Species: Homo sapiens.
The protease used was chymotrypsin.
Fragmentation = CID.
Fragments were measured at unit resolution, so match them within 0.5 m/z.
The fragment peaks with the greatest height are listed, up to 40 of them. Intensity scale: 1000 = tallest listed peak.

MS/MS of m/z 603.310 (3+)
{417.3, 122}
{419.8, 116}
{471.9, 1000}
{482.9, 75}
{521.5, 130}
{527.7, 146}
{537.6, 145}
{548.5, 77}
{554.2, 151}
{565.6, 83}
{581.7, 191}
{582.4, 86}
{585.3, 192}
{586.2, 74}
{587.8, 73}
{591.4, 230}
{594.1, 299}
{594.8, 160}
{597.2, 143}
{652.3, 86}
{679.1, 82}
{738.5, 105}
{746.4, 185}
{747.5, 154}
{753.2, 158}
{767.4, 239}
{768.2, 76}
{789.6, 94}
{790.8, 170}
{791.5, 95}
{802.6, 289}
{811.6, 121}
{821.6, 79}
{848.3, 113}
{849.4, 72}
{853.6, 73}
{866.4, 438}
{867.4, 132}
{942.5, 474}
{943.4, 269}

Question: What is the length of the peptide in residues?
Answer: It has 15 residues.

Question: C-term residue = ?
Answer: The residue is tryptophan (W).

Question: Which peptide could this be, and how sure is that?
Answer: LNSHTDVVPVFKEHW [very high]

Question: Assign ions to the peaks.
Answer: 471.9 [y7(2+)]; 521.5 [y8(2+)]; 679.1 [y11(2+)]; 746.4 [y5]; 767.4 [b7]; 768.2 [b7 isotope]; 790.8 [y13(2+)]; 802.6 [b14(2+)]; 848.3 [y14(2+) or b8-H2O]; 866.4 [b8]; 867.4 [b8 isotope]; 942.5 [y7]; 943.4 [y7 isotope]

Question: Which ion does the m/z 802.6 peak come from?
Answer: m/z 802.6: b14(2+), the first 14 residues (LNSHTDVVPVFKEH), charge 2+.

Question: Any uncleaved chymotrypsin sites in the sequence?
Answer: The number of missed sites is 2: after L1 and F11.

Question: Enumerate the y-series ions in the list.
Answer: y5, y7, y8, y11 and y13.